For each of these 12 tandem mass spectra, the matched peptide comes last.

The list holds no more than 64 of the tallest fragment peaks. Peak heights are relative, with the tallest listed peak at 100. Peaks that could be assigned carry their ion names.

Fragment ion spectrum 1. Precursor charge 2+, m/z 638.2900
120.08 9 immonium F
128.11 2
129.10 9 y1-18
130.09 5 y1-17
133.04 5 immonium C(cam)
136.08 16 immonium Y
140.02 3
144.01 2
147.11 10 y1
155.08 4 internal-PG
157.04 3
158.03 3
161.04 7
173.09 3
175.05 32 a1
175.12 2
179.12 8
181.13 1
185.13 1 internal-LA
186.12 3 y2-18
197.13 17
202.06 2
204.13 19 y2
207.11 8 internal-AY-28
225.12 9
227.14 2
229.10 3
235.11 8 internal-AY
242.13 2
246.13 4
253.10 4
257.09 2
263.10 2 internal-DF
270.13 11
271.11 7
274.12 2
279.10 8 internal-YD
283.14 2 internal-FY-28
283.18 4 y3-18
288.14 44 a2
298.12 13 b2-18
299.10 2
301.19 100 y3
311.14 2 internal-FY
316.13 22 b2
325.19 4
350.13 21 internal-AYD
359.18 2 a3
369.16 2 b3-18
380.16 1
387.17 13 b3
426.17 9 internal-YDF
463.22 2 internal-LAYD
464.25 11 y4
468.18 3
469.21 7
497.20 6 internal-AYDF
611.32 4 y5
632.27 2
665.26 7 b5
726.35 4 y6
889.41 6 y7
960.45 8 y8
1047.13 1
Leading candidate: [+42.0106]-C[+57.0215]LAYDFYPGK (0.99)
Calculated monoisotopic mass: 1274.5642 Da
Taxon: Homo sapiens
Stretches of unproven order: C1-L2

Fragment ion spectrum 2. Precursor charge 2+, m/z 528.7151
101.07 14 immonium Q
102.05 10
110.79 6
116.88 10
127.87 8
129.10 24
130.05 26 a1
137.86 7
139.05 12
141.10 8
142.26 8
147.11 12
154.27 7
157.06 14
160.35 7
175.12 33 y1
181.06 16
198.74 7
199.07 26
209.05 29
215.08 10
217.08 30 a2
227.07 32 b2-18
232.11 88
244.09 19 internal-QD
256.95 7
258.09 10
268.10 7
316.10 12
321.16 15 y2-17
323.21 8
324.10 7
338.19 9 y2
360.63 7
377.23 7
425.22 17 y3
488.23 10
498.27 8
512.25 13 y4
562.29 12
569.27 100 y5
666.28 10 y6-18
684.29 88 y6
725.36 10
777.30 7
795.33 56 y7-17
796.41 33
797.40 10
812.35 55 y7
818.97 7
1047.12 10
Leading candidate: [+42.0106]-DSQDGSSYR (0.99)
Calculated monoisotopic mass: 1055.4156 Da
Taxon: Homo sapiens
Stretches of unproven order: D1-S2

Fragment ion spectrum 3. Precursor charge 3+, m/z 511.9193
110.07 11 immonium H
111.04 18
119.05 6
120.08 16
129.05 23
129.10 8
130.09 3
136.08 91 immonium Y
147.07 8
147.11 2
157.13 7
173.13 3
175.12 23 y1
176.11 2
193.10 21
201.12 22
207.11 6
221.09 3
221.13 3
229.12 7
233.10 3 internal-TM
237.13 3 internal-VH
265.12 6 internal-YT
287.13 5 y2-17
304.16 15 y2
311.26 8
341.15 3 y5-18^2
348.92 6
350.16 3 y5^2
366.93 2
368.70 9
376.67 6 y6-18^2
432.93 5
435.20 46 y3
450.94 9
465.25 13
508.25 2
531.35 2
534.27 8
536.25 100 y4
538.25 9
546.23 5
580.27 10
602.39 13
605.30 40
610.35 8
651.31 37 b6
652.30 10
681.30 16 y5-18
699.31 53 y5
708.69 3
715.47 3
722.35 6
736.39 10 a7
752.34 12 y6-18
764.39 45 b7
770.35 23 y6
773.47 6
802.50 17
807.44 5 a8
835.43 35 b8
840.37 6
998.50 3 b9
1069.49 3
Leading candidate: [+42.0106]-DIVHSGLAYTMER (0.99)
Calculated monoisotopic mass: 1532.7293 Da
Taxon: Homo sapiens
Stretches of unproven order: D1-G6

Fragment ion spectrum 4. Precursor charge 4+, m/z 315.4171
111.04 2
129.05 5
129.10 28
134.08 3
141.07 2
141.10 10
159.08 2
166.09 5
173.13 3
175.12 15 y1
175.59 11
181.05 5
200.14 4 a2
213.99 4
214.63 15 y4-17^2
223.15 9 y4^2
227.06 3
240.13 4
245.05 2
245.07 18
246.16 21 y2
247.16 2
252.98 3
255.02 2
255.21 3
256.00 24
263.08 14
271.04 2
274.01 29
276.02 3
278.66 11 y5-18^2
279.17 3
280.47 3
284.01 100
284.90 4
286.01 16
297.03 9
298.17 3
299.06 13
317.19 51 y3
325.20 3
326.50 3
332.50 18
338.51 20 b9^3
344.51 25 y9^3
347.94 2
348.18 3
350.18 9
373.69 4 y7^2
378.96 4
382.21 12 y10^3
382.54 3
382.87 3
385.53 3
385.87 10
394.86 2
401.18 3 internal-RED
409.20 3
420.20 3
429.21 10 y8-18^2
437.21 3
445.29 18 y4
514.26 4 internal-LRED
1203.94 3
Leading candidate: NLREDGEKAAR (0.99)
Calculated monoisotopic mass: 1257.6426 Da
Stretches of unproven order: R3-E4, D5-E7

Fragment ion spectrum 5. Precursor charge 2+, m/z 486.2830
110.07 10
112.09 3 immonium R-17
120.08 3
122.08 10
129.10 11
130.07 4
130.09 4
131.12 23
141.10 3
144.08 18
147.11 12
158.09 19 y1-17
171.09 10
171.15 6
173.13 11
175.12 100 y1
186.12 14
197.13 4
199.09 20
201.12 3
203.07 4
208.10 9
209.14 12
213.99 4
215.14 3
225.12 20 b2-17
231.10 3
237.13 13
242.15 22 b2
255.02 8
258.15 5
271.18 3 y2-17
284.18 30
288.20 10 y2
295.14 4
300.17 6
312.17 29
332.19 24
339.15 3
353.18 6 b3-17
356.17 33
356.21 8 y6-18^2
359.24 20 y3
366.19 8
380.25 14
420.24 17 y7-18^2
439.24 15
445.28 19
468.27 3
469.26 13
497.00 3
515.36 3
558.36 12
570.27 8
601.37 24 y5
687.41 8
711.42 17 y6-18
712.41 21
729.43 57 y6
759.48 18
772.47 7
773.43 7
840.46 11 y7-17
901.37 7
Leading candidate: LQQLEALR as its M+1 isotope (0.90)
Calculated monoisotopic mass: 969.5607 Da
Taxon: Homo sapiens
Stretches of unproven order: L1-Q2, L4-E5

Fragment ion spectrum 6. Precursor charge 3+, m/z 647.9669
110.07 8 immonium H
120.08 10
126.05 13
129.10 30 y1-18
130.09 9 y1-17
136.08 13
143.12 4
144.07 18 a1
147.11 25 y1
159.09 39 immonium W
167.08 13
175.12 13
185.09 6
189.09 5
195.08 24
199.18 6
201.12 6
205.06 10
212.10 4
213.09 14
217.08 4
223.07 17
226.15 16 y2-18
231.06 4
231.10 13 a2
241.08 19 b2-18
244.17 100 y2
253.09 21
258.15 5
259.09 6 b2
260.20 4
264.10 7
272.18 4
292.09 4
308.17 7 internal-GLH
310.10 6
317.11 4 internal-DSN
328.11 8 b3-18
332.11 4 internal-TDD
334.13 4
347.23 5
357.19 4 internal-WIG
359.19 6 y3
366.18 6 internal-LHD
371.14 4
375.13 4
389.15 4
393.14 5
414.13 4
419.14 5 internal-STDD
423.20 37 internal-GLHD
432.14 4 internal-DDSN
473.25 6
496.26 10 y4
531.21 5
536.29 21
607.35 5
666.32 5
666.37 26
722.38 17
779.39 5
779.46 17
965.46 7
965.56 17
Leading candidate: [+42.0106]-ESSTDDSNVWIGLHDPK (0.90)
Calculated monoisotopic mass: 1940.8752 Da
Taxon: Homo sapiens
Stretches of unproven order: E1-S2, S3-L13

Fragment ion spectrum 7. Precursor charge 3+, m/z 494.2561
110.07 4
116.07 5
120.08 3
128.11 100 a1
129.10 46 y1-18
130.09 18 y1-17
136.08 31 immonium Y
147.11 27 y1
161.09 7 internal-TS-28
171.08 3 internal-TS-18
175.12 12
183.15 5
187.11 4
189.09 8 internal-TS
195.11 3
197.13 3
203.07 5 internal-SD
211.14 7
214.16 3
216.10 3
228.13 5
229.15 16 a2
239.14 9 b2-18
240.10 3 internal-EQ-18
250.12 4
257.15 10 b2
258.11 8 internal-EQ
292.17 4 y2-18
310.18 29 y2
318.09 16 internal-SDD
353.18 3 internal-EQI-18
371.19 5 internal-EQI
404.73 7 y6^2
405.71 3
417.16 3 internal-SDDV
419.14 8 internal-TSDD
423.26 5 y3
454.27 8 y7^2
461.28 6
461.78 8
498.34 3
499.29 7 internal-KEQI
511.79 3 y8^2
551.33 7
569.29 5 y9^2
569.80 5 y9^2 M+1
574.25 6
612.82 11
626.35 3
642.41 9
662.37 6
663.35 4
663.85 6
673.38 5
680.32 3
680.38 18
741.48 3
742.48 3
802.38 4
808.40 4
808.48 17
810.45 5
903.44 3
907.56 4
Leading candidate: [+42.0106]-LTSDDVKEQIYK (0.99)
Calculated monoisotopic mass: 1479.7457 Da
Taxon: Homo sapiens
Stretches of unproven order: L1-T2, K7-Q9

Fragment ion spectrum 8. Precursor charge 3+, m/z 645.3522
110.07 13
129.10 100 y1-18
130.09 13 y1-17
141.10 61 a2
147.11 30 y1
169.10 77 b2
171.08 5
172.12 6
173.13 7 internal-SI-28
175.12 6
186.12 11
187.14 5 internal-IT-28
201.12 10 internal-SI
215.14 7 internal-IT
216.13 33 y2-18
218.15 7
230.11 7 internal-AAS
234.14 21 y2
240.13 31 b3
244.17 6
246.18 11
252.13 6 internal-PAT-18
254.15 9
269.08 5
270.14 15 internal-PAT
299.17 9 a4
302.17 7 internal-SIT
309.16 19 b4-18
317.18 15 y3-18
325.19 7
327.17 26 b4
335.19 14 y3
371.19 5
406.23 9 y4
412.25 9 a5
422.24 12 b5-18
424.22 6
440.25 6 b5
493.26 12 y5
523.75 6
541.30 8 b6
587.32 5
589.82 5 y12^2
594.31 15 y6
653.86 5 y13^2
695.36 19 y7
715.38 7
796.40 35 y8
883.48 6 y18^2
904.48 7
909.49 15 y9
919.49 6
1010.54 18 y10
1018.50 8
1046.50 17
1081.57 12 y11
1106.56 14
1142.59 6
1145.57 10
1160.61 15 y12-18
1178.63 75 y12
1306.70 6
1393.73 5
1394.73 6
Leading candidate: PAASITSKPATLTTTSATSK (0.99)
Calculated monoisotopic mass: 1933.0368 Da
Taxon: Homo sapiens
Stretches of unproven order: P1-A2

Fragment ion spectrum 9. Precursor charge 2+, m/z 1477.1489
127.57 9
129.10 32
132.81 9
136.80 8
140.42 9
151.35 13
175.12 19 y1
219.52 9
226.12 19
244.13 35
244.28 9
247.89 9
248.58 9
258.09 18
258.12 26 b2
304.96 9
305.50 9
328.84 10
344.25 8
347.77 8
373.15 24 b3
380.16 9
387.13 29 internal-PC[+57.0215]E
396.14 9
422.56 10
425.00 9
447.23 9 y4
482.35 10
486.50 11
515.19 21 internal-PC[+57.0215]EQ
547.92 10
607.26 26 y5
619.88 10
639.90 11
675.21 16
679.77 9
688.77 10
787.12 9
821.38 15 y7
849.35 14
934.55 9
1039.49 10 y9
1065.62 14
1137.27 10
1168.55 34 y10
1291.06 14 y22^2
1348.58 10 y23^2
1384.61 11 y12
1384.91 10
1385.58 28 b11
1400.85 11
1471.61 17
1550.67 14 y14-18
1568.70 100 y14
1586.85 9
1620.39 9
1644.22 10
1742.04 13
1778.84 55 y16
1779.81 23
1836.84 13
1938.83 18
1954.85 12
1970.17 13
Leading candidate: AWN[+0.9840]KPC[+57.0215]EQC[+57.0215]PIPSTDEFATLC[+57.0215]GSQR (0.90)
Calculated monoisotopic mass: 2952.2841 Da
Taxon: Homo sapiens
Stretches of unproven order: A1-W2, K4-C9, P10-I11, P12-S13, T14-D15, F17-A18, T19-L20, G22-Q24

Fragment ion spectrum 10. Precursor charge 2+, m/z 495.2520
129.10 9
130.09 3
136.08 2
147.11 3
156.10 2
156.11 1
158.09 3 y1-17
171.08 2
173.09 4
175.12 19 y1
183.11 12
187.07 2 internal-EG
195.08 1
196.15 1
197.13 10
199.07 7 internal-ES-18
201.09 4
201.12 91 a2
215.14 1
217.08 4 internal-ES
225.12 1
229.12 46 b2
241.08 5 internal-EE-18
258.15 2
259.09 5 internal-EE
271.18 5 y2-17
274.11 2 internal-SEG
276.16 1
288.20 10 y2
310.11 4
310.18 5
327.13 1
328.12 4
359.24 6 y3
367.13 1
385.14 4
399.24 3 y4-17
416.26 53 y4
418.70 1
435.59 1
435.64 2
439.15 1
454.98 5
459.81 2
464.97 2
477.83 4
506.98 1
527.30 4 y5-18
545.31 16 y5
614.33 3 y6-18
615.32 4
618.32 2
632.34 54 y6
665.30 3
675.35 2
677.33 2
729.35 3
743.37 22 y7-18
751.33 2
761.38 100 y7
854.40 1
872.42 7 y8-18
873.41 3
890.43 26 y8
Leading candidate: VEESEGALR (0.99)
Calculated monoisotopic mass: 988.4825 Da
Taxon: Homo sapiens
Stretches of unproven order: none

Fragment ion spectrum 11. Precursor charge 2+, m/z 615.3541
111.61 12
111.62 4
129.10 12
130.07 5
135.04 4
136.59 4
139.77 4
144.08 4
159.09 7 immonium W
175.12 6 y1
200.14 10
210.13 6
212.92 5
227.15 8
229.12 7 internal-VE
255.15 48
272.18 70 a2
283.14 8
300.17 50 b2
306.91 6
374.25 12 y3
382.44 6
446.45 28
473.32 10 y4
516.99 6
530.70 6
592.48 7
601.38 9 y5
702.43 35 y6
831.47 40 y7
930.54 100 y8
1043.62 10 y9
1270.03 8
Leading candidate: WLVETQVKAR (0.99)
Calculated monoisotopic mass: 1228.6928 Da
Taxon: Homo sapiens
Stretches of unproven order: K8-A9

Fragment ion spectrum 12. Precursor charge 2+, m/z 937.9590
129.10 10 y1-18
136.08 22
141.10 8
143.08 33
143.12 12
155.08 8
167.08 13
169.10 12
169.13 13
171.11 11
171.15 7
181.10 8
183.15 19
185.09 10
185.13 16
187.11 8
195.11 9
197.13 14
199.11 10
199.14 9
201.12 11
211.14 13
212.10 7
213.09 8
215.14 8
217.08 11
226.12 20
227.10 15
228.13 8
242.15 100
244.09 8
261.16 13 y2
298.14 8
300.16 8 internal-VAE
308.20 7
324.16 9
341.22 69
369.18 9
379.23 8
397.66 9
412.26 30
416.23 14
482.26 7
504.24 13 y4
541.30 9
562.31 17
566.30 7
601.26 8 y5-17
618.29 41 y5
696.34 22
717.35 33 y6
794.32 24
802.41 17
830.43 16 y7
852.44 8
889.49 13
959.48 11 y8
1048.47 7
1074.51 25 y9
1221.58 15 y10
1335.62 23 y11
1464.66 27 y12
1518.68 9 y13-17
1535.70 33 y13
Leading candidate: [+42.0106]-VVVAENFDEIVNNENK (0.99)
Calculated monoisotopic mass: 1873.9058 Da
Taxon: Homo sapiens
Stretches of unproven order: V1-V3, N13-E14, N15-K16

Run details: Origin (species): Homo sapiens. The proteins had been digested by trypsin. Ion dissociation was performed by HCD.